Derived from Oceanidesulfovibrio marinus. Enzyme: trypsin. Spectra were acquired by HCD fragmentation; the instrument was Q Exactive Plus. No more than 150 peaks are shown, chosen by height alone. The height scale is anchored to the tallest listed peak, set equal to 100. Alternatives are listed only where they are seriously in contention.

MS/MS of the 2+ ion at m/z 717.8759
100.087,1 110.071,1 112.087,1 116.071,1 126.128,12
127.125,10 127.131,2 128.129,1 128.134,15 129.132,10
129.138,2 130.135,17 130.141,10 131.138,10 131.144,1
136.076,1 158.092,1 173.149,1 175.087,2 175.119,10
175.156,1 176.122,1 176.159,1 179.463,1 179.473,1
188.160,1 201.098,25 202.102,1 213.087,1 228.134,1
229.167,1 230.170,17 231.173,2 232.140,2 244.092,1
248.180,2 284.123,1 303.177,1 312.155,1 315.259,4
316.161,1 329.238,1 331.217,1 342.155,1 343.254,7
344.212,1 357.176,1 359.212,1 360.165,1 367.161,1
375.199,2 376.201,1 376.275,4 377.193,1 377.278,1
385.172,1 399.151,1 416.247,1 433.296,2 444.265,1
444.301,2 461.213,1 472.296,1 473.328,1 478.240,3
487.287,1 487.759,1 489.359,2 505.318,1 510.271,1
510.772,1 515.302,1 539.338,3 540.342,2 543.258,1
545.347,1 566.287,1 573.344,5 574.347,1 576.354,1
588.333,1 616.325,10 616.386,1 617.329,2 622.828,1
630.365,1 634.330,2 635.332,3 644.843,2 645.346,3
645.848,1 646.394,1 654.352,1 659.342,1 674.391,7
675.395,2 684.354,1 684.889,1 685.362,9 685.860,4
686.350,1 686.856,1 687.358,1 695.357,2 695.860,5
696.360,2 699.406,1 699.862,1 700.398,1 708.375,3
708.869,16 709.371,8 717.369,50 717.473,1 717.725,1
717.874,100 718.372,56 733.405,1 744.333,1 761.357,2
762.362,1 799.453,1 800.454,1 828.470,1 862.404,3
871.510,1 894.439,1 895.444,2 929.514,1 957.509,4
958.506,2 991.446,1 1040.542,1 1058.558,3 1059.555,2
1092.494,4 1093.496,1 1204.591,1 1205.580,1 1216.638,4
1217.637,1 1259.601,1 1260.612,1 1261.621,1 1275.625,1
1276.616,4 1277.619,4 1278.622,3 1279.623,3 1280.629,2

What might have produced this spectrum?
(tmt)-LTETPGETW(ox)R
ID confidence: 0.90

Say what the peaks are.
R-NH3 immonium at 112.09 | tag reporter at 126.13 | tag reporter at 127.13 | tag reporter at 127.13 | tag reporter at 128.13 | tag reporter at 128.13 | tag reporter at 129.13 | tag reporter at 129.14 | tag reporter at 130.14 | tag reporter at 130.14 | tag reporter at 131.14 | tag reporter at 131.14 | y(1)-NH3 at 158.09 | y(1) at 175.12 | y(1) iso1 at 176.12 | tag ion at 230.17 | tag ion iso1 at 231.17 | int(PGE) at 284.12 | a(1) at 315.26 | b(1) at 343.25 | y(2)-NH3 at 360.17 | y(2) at 377.19 | int(ETPG) at 385.17 | b(2) at 444.30 | y(3)-NH3 at 461.21 | y(3) at 478.24 | a(3) at 545.35 | b(3) at 573.34 | b(3) iso1 at 574.35 | a(4) at 646.39 | b(4) at 674.39 | b(4) iso1 at 675.40 | parent-H2O^2 at 708.87 | parent-H2O^2 iso1 at 709.37 | parent^2 at 717.87 | parent^2 iso1 at 718.37 | y(6)-NH3 at 744.33 | y(6) at 761.36 | y(6) iso1 at 762.36 | b(6) at 828.47 | y(7) at 862.40 | a(7) at 929.51 | b(7) at 957.51 | b(7) iso1 at 958.51 | y(8) at 991.45 | b(8)-H2O at 1040.54 | b(8) at 1058.56 | b(8) iso1 at 1059.56 | y(9) at 1092.49 | y(9) iso1 at 1093.50

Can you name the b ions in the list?
b1, b2, b3, b4, b6, b7 and b8.

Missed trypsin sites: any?
The peptide contains none.

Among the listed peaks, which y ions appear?
y1, y2, y3, y6, y7, y8 and y9.

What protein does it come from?
Threonine synthase (thrC, A0A6P1ZHD2), residues 38 to 47.